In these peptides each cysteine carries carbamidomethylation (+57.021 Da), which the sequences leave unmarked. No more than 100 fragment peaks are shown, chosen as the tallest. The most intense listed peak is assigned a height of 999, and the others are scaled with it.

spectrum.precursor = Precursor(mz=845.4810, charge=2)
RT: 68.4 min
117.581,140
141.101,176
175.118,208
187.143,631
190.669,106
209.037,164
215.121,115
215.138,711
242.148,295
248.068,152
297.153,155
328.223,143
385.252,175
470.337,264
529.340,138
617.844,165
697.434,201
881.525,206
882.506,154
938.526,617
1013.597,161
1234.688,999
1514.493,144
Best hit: TLLQPAQGPSPAALGIR (99%)
Molecular formula: C75H128N22O22 | Precursor error: -5.9 ppm | Backbone bonds with an ion: 8 of 16 | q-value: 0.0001 | Protein: General secretion pathway GspH domain-containing protein (NITMOv2_2109, A0A0K2GC39) | Observed mass: 1688.947 Da | Residues whose order the peaks leave open: T1-L2, P5-Q7, P9-S10, P11-A12, A13-I16
What each peak is:
| m/z | ion |
|---|---|
| 175.118 | y1 |
| 529.340 | y5 |
| 697.434 | y7 |
| 881.525 | y9 |
| 938.526 | y10 |
| 1234.688 | y13 |
| 617.844 | y13^2 |
| 215.138 | b2 |
| 328.223 | b3 |
| 187.143 | a2 |
| 242.148 | internal-LQ |
| 297.153 | internal-QPA |

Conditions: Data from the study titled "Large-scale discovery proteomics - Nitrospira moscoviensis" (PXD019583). Taxonomy: Nitrospira moscoviensis. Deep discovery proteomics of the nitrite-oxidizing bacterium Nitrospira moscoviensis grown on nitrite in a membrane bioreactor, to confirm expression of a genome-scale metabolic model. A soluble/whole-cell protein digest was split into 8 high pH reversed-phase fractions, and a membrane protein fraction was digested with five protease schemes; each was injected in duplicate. Recorded for this sample: run type: fraction series; strain: M-1; genome: NZ_CP011801.1; material: cells; medium: NOB mineral salts medium with nitrite; setting: membrane bioreactor, steady state; extract: soluble protein fraction, high pH reversed-phase fractionated; fraction: high pH fraction 7. Proteins were digested with trypsin. Spectra from Q Exactive.